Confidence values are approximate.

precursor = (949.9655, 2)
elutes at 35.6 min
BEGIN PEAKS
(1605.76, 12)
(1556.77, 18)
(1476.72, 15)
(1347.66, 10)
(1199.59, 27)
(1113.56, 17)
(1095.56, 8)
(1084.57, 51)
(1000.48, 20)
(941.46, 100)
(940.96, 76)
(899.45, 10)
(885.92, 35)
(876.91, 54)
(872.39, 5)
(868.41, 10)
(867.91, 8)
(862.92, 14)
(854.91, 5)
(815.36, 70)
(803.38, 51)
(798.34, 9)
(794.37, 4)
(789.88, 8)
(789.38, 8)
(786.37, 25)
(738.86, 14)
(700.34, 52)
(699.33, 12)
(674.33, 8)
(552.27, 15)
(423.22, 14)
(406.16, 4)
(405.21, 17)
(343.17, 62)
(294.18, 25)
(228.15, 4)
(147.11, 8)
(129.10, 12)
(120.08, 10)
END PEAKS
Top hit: RADKNDDGKLSFEEFK
Posterior probability: 99%
PTMs: none | Monoisotopic mass: 1897.9170 Da | Explained intensity: 92% | Source protein: N-terminal EF-hand calcium-binding protein 1 (NECAB1, Q8N987) | Position in protein: 37-52 | Organism: Homo sapiens
Peak labels: precursor-17(2+) at 941.46, precursor-18(2+) at 940.96, b7 at 815.36, b3 at 343.17, b15(2+) at 876.91, b6 at 700.34, b14(2+) at 803.38, y9 at 1084.57, y10 at 1199.59, y2 at 294.18, y6 at 786.37, b9 at 1000.48, y13 at 1556.77, y3-18 at 405.21, b10 at 1113.56, y4 at 552.27, b13 at 1476.72, b13(2+) at 738.86, y3 at 423.22, y5 at 699.33, y1-18 at 129.10, b14 at 1605.76, b12 at 1347.66, b15-17(2+) at 868.41, imm. F at 120.08, y7 at 899.45, b7-17 at 798.34, b10-18 at 1095.56, b15-18(2+) at 867.91, y1 at 147.11, b12(2+) at 674.33, b8 at 872.39, internal FEE at 406.16, b14-18(2+) at 794.37, b2 at 228.15

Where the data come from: Sample source (organism): Homo sapiens. The protein sample was treated with trypsin for digestion. The method of fragmentation was HCD.